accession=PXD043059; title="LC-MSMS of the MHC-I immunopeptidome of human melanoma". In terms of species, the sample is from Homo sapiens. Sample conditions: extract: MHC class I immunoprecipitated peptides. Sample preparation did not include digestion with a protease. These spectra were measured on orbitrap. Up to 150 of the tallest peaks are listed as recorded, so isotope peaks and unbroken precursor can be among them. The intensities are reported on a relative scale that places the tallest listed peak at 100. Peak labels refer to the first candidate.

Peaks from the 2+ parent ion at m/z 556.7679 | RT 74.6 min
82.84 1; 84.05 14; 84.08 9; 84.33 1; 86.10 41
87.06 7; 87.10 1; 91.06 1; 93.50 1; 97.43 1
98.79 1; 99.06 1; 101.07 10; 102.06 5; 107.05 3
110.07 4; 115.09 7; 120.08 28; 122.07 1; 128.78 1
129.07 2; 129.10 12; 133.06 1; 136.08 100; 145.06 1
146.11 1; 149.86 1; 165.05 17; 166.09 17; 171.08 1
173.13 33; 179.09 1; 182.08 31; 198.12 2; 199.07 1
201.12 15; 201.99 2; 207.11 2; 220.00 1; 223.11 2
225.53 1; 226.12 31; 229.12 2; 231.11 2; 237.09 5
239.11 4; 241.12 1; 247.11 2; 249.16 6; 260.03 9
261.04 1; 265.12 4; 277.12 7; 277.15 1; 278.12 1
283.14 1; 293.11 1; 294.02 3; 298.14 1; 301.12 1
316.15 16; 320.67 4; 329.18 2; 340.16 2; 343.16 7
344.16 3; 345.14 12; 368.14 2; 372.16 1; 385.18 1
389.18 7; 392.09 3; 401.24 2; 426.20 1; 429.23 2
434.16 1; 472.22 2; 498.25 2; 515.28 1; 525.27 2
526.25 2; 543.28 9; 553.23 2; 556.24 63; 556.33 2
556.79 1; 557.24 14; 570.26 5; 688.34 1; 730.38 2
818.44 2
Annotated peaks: y1 +Y (182.08) | y2 +Y (345.14) | y4 +PQ (570.26) | b2 +TV (201.12) | b3 +D (316.15) | b4 +L (429.23) | b5 +N (543.28) | y4-NH3 (553.23) | b3-H2O (298.14) | b5-H2O (525.27) | b5-NH3 (526.25) | a2 (173.13) | a4 (401.24) | a5 (515.28) | PQ-CO internal (198.12) | PQ internal (226.12) | DL internal (229.12) | NPQ internal (340.16) | DLN internal (343.16) | PQY internal (389.18) | imm(Q-NH3) (84.05) | imm(L/I) (86.10) | imm(N) (87.06) | imm(Q) (101.07) | imm(Y) (136.08) | imm(L/I) isotope (87.10)
Candidate: TVDLNPQYY (prob. 99%)
Mods: none | Molecular formula: C51H73N11O17 | Calculated monoisotopic mass: 1111.5186 Da | Error: +2.4 ppm | Source protein: KIF-binding protein (KIFBP, Q96EK5) | Residues: 458-466 | Species: Homo sapiens | Observed mass: 1111.521 Da